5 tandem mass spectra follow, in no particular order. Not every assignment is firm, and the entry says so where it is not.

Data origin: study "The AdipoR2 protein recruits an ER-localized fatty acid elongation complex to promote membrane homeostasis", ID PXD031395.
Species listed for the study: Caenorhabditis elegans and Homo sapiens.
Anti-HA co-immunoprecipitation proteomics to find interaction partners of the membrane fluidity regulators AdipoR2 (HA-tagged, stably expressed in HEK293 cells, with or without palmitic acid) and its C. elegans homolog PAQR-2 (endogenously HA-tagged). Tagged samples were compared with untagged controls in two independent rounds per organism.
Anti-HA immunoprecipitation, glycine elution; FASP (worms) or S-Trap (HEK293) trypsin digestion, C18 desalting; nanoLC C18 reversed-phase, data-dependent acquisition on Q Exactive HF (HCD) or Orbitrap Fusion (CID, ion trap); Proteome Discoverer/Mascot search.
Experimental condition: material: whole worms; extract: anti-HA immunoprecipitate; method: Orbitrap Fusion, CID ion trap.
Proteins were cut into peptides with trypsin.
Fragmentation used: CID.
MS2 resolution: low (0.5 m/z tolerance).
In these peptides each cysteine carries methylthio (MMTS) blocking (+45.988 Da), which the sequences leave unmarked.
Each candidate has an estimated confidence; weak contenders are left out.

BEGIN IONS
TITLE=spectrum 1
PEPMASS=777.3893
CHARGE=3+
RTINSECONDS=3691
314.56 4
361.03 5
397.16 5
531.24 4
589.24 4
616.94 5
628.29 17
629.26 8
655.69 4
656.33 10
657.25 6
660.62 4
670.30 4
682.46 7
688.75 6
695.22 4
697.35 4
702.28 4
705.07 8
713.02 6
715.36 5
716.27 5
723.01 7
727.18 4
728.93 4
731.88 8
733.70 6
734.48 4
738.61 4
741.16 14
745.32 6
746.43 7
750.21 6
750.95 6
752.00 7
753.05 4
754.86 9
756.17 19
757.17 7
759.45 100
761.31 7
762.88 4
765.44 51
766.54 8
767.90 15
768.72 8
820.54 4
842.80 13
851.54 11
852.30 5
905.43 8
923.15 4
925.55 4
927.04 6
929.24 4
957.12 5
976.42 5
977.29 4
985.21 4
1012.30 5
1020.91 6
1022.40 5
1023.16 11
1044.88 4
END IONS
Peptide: KDLYANTVLSGGTSM(+15.99)FPGIADR isolated at M+1 (possible, 45%)
Fragment assignments:
628.29,y6+
842.80,b16-H2O++ or b16-NH3++
851.54,b16++
656.33,y13++
629.26,y6+ 13C
361.03,y3+
531.24,y5+

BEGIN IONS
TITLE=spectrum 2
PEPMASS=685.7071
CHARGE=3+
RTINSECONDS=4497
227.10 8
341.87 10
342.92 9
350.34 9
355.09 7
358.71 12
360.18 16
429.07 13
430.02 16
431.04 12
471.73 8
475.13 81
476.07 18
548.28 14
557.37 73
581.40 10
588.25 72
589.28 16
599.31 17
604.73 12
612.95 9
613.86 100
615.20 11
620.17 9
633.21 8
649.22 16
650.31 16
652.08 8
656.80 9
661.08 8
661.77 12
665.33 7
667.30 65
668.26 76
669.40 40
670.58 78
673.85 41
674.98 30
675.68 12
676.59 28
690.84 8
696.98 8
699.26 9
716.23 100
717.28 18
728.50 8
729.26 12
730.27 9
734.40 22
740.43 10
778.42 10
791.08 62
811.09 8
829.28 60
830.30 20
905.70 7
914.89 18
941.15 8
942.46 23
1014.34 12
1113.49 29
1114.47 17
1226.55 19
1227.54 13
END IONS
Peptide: ILTATVDNAN(+0.98)VLLQIDNAR (likely, 70%); alternatively ILTATVDN(+0.98)ANVLLQIDNAR (unlikely, 25%)
Fragment assignments (best match):
613.86,b12++
716.23,y6+
475.13,y4+
670.58,b13++
557.37,b11++
588.25,y5+
791.08,b15++
829.28,y7+
1113.49,b11+
942.46,y8+
734.40,b14++
830.30,y7+ 13C
1226.55,b12+
914.89,y17++
476.07,y4+ 13C
717.28,y6+ 13C
1114.47,b11+ 13C
599.31,b6+
360.18,y3+
589.28,y5+ 13C
548.28,b11-H2O++
729.26,y13++
604.73,b12-H2O++
1014.34,b10+
358.71,y6++
778.42,y14++
699.26,y6-NH3+
471.73,y8++
941.15,b18++
227.10,b2+

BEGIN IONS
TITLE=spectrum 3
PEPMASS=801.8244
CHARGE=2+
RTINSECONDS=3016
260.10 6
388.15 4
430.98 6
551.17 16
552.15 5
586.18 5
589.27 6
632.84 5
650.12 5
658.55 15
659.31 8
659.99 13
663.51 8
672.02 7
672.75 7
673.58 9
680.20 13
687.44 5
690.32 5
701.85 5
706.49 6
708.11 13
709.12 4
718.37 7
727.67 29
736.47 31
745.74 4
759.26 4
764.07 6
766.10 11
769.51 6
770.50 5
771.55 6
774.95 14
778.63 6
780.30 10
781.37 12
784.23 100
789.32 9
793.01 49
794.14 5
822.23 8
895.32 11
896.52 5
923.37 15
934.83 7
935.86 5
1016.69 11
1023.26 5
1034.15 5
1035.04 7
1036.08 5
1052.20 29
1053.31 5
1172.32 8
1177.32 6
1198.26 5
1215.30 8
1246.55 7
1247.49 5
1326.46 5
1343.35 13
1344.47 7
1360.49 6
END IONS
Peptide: AETECQNTEYQQL (confident, 99%)
Fragment assignments:
793.01,parent-H2O++
1052.20,b9+
551.17,y4+
923.37,b8+
708.11,b6+
680.20,y5+
1343.35,b11+
781.37,y6+
895.32,y7+
1172.32,y9+
1215.30,b10+
822.23,b7+
1344.47,b11+ 13C
260.10,y2+
430.98,b4+
1023.26,y8+
1034.15,b9-H2O+
1053.31,b9+ 13C
896.52,y7+ 13C
1198.26,b10-NH3+
1326.46,b11-NH3+
388.15,y3+
709.12,b6+ 13C

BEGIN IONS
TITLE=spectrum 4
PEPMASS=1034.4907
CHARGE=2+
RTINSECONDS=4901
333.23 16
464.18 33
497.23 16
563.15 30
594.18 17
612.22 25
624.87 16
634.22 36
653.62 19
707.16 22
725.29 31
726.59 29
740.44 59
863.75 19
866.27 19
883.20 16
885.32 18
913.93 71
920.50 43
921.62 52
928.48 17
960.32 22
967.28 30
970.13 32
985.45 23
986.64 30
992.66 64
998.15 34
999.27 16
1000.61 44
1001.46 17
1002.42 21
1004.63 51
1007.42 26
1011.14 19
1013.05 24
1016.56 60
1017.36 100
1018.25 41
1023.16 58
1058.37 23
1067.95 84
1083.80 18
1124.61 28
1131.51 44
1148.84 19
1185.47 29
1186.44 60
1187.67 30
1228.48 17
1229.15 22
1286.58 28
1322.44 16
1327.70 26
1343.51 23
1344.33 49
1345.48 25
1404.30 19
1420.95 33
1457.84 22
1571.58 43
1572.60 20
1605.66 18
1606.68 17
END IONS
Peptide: GAVVGIDLGTTN(+0.98)SCVAVMEGK (likely, 65%)
Fragment assignments:
1186.44,b13+
1571.58,y15+
634.22,y6+
464.18,y4+
725.29,b8+
563.15,y5+
1185.47,y11+
1286.58,y12+
612.22,b7+
1343.51,y13+
1572.60,y15+ 13C
594.18,b7-H2O+
497.23,b6+
333.23,y3+

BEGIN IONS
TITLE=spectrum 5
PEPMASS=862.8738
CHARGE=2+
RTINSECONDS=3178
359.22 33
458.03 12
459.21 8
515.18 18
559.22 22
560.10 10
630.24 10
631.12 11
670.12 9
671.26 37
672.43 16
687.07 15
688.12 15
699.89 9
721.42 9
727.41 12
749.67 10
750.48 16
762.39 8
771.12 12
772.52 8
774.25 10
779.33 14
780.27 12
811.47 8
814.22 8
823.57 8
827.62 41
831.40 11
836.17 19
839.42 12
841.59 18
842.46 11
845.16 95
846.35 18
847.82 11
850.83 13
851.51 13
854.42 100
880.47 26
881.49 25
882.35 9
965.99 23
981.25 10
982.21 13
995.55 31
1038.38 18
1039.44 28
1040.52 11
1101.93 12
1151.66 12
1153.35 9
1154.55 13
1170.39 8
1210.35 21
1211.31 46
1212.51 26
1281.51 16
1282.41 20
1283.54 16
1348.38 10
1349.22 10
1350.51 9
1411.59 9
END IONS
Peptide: ANEEAGDGTTCATVLAR (probable, 90%)
Fragment assignments:
845.16,b9+
827.62,y16++
359.22,y3+
880.47,y8+
559.22,y5+
1210.35,y12+
846.35,b9+ 13C
1038.38,y10+
515.18,b5+
1281.51,y13+
687.07,b7+
779.33,y7+
458.03,y4+
630.24,y6+
1348.38,b14-H2O+
560.10,y5+ 13C
981.25,y9+
670.12,b7-NH3+
1153.35,y11+